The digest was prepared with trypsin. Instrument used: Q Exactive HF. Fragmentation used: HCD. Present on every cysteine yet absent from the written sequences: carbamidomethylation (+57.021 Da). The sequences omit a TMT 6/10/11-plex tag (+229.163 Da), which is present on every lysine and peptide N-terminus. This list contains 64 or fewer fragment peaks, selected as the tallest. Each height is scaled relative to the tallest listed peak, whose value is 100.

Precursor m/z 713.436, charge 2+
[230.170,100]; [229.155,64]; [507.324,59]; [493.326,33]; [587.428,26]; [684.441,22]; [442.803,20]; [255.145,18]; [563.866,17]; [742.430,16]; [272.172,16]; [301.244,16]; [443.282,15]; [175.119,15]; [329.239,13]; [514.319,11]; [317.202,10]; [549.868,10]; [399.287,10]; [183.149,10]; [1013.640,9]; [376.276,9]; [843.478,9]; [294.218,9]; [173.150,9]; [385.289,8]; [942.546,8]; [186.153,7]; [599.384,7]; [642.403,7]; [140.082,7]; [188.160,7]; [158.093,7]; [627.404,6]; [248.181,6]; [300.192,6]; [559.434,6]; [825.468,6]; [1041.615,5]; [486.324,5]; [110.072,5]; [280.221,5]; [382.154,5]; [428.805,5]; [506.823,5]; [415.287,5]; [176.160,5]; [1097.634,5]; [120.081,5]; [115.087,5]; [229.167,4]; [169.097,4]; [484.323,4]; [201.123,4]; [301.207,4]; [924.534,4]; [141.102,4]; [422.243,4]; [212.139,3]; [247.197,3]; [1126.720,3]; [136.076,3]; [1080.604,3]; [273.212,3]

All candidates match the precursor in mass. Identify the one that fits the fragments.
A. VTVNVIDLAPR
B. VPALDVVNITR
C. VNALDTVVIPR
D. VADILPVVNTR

C, namely VNALDTVVIPR. The b and y ion matches total 4 for A, 3 for B, 13 for C and 3 for D.

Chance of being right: 99%
Labelled peaks: y1 (175.119) | y2 (272.172) | y4 (484.323) | y6 (684.441) | y10 (1097.634) | b1 (329.239) | b2 (443.282) | b3 (514.319) | b4 (627.404) | b5 (742.430) | b6 (843.478) | b7 (942.546) | b8 (1041.615) | y1-NH3 (158.093) | y2-NH3 (255.145) | y10-NH3 (1080.604) | b6-H2O (825.468) | b7-H2O (924.534) | a1 (301.244) | a2 (415.287) | a3 (486.324) | TVV internal (300.192) | tag ion (230.170)